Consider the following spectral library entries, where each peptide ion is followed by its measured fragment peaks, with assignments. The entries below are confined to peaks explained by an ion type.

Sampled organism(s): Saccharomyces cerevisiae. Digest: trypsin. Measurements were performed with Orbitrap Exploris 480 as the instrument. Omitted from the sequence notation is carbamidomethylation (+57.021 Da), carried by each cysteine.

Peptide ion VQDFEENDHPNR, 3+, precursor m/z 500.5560
(102.056 16) <E immonium>
(110.072 24) <H immonium>
(120.082 29) <F immonium>
(175.120 42) <y1>
(211.108 21) <b2-NH3>
(228.136 35) <b2>
(343.162 16) <b3>
(386.214 100) <y3>
(496.710 13) <y8-H2O++>
(523.274 65) <y4>
(579.253 18) <y9++>
(628.265 31) <y10-NH3++>
(636.764 19) <y10++>
(752.343 21) <y6>
(881.394 17) <y7>
(1010.438 16) <y8>
How sure: almost certain, 99%